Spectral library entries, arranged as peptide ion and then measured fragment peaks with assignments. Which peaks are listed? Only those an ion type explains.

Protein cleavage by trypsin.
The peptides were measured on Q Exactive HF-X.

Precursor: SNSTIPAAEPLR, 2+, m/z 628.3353
158.092 46 y1-NH3+
175.118 322 y1+
202.082 164 b2+
271.103 40 b3-H2O+
368.229 60 y3-NH3+
372.151 215 b4-H2O+
377.215 60 y7++
385.255 103 y3+
485.237 62 b5-H2O+
753.423 999 y7+
967.556 62 y9+
1054.585 57 y10+
Reliability: 99%

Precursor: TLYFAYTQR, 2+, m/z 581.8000
101.071 117 Imm-Q
120.080 139 Imm-F
136.075 480 Imm-Y
158.092 30 y1-NH3+
175.118 226 y1+
187.143 999 a2+
215.137 314 b2+
230.113 24 TQ internal
283.142 161 YF-CO internal
286.150 38 y2-NH3+
303.173 47 y2+
311.136 56 YF internal
378.202 49 b3+
382.175 49 YFA internal
387.195 55 y3-NH3+
404.222 56 y3+
567.286 165 y4+
638.322 420 y5+
768.370 28 y6-NH3+
785.389 433 y6+
931.431 23 y7-NH3+
948.451 481 y7+
Reliability: 99%

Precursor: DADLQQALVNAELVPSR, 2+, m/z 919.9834
101.071 53 Imm-Q
159.076 59 a2+
175.118 172 y1+
187.070 104 b2+
201.122 94 DL-CO internal
229.117 57 DL internal
242.149 80 LQ internal
257.123 68 QQ internal
302.096 606 b3+
341.190 38 y3-H2O+
342.176 76 y3-NH3+
357.176 46 DLQ internal
359.202 999 y3+
387.187 57 a4+
415.181 137 b4+
428.213 41 ADLQ internal
441.246 48 y4-NH3+
458.270 191 y4+
543.238 86 b5+
571.354 148 y5+
671.296 54 b6+
700.395 82 y6+
703.890 48 y13-H2O++
742.336 124 b7+
771.434 99 y7+
855.415 72 b8+
868.442 41 y8-NH3+
885.471 412 y8+
984.547 360 y9+
1097.624 360 y10+
1168.663 347 y11+
1279.687 55 y12-NH3+
1296.730 228 y12+
1407.750 43 y13-NH3+
Reliability: 99%